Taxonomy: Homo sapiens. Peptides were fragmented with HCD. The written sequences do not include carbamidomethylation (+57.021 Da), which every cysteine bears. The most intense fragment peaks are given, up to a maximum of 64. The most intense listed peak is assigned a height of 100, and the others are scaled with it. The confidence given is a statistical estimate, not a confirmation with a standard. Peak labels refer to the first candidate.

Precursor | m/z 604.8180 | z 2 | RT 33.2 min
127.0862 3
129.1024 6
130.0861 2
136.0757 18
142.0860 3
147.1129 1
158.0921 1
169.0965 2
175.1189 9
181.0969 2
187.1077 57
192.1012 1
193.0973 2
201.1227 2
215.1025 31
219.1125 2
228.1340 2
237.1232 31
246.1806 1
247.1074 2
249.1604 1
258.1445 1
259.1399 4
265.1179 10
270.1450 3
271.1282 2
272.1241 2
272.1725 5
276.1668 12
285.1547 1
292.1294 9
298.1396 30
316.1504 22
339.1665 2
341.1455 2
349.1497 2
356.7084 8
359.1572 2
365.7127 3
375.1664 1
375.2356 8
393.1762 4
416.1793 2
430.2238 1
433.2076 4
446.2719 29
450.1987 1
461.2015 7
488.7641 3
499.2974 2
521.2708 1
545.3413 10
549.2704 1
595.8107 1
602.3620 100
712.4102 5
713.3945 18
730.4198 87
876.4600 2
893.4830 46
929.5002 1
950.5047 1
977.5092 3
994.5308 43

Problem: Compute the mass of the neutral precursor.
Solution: The calculation (m/z − 1.00728) × 2 returns 1207.621 Da.

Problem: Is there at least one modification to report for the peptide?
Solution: Reportable modification: yes; deamidation on N1.

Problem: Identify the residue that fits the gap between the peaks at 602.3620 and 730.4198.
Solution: The peaks are 128.0578 apart, matching glutamine (Q) with residue mass 128.0586.

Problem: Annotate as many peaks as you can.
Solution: {"y1": 175.1189, "y2": 276.1668, "y3": 375.2356, "y4": 446.2719, "y5": 545.3413, "y6": 602.3620, "y7": 730.4198, "y7²⁺": 365.7127, "y8": 893.4830, "y9": 994.5308, "b2": 215.1025, "b3": 316.1504, "y1-NH3": 158.0921, "y2-NH3": 259.1399, "y7-H2O": 712.4102, "y7-NH3": 713.3945, "y7-H2O²⁺": 356.7084, "y8-NH3": 876.4600, "y9-NH3": 977.5092, "y9-H2O²⁺": 488.7641, "b3-H2O": 298.1396, "b4-H2O": 461.2015, "a2": 187.1077, "parent-H2O²⁺": 595.8107, "int VT": 201.1227, "int GVA": 228.1340, "int TY-CO": 237.1232, "int TY-H2O": 247.1074, "int TY": 265.1179, "int QGV": 285.1547, "int YQ": 292.1294, "int YQG": 349.1497, "int TYQ-H2O": 375.1664, "int TYQ": 393.1762, "int TYQG": 450.1987, "imm(Y)": 136.0757}

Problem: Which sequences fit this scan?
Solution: {"N[Deamidated]VTYQGVAVTR": "almost certain, 99%"}